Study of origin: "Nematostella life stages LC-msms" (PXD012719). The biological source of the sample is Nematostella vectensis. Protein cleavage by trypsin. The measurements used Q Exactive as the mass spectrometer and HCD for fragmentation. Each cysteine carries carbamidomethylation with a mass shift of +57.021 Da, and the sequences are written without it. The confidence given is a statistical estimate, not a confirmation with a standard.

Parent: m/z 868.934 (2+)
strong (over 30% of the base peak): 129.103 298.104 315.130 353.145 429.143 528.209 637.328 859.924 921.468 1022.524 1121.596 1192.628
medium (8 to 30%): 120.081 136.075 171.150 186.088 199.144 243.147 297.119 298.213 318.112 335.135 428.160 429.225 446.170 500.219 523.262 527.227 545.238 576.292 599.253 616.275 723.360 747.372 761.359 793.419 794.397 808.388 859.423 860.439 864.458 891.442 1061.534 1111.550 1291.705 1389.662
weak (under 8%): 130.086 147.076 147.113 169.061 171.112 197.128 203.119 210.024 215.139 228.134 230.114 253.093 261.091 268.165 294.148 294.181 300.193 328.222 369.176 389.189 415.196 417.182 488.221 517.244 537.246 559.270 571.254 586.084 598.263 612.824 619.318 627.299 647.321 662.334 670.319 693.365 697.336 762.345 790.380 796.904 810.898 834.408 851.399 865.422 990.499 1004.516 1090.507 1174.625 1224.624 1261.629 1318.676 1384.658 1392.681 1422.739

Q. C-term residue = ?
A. Leucine or isoleucine (L/I)

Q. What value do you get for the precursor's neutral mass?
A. From (m/z − 1.00728) × 2 we get 1735.853 Da.

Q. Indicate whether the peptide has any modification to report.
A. None.

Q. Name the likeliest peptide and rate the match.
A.
#1 QGEMVAVTGAGVHDGPVL, 99%

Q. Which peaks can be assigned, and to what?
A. 169.061 is b2-NH3; 171.112 is internal VA; 186.088 is b2; 197.128 is internal PV; 228.134 is internal AGV; 230.114 is internal TGA; 253.093 is internal HD; 261.091 is internal EM; 297.119 is b3-H2O; 298.104 is b3-NH3; 315.130 is b3; 318.112 is internal GEM; 328.222 is y3; 369.176 is internal DGPV; 417.182 is internal GEMV; 428.160 is b4-H2O; 429.143 is b4-NH3; 446.170 is b4; 517.244 is a5; 527.227 is b5-H2O; 528.209 is b5-NH3; 545.238 is b5; 598.263 is b6-H2O; 599.253 is b6-NH3; 616.275 is b6; 619.318 is y6-H2O; 637.328 is y6; 697.336 is b7-H2O; 793.419 is y8; 859.924 is parent-H2O^2; 864.458 is y9; 921.468 is y10; 1004.516 is y11-H2O; 1022.524 is y11; 1121.596 is y12; 1174.625 is y13-H2O; 1192.628 is y13; 1291.705 is y14; 1422.739 is y15

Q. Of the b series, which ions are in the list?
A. b2, b3, b4, b5 and b6.

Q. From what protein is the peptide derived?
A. Calcium-transporting ATPase (NEMVEDRAFT_v1g166010, A7S3H9), residues 724 to 741.

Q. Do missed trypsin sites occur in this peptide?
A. Zero.